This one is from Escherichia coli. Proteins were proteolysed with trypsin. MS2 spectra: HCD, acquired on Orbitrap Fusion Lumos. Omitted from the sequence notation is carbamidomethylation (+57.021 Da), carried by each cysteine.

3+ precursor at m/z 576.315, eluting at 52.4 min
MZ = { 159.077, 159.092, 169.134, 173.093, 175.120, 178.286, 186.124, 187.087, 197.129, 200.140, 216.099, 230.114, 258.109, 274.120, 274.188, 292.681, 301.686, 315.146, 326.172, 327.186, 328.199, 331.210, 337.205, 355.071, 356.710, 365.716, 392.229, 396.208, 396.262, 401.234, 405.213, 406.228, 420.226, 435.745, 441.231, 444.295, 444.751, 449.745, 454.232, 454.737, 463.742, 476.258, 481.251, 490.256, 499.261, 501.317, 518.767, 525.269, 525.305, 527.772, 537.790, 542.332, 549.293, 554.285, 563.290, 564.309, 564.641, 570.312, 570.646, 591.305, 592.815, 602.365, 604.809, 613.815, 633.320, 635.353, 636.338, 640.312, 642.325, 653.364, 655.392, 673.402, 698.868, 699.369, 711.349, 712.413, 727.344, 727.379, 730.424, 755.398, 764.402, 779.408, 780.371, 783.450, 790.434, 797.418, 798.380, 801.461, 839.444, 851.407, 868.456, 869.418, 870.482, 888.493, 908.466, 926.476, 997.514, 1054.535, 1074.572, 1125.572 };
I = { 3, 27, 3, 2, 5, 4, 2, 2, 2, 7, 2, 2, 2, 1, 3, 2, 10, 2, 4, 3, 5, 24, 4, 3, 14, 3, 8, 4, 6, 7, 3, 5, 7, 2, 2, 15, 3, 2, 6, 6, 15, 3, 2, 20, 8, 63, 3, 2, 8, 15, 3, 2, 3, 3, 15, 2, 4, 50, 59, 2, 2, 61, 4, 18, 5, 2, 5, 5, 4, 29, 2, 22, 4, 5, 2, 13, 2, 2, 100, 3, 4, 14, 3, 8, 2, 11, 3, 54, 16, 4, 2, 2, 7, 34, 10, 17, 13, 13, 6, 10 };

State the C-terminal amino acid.
Arginine (R).

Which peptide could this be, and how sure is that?
#1 KAPVEQWSAGATGLGVR | high, 99%

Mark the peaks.
y1	175.120
y2	274.188
y3	331.210
y4	444.295
y5	501.317
y6	602.365
y6(2+)	301.686
y7	673.402
y7(2+)	337.205
y8	730.424
y8(2+)	365.716
y9	801.461
y9(2+)	401.234
y10	888.493
y10(2+)	444.751
y11	1074.572
y11(2+)	537.790
y15(2+)	764.402
b2	200.140
b4	396.262
b5	525.305
b6	653.364
b6(2+)	327.186
b7	839.444
b7(2+)	420.226
b8	926.476
b8(2+)	463.742
b9	997.514
b9(2+)	499.261
b10	1054.535
b10(2+)	527.772
b11	1125.572
b11(2+)	563.290
b12(2+)	613.815
b13(2+)	642.325
b14(2+)	698.868
b15(2+)	727.379
y6-18(2+)	292.681
y7-18	655.392
y7-18(2+)	328.199
y8-18	712.413
y8-18(2+)	356.710
y9-18	783.450
y9-18(2+)	392.229
y10-18	870.482
y10-18(2+)	435.745
y12-18(2+)	592.815
y15-18(2+)	755.398
b6-18	635.353
b6-17	636.338
b8-18	908.466
b8-18(2+)	454.737
b9-18(2+)	490.256
b10-18(2+)	518.767
b11-18(2+)	554.285
b12-18(2+)	604.809
b13-18(2+)	633.320
precursor-18(3+)	570.312
int(SA)	159.077
int(PV-28)	169.134
int(AT)	173.093
int(PV)	197.129
int(SAG)	216.099
int(GAT)	230.114
int(EQ)	258.109
int(WS)	274.120
int(QW)	315.146
int(PVE)	326.172
int(PVEQ)	454.232
int(PVEQW)	640.312
int(PVEQWS)	727.344
immonium W	159.092
precursor-18(3+) iso1	570.646
b14(2+) iso1	699.369

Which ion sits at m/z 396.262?
Ion: b4. m/z: 396.262. Corresponds to the first 4 residues (KAPV), charge 1+.

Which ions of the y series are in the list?
y1, y2, y3, y4, y5, y6, y7, y8, y9, y10, y11 and y15.

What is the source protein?
Peptidase B (pepB, P58473), residues 403 to 419.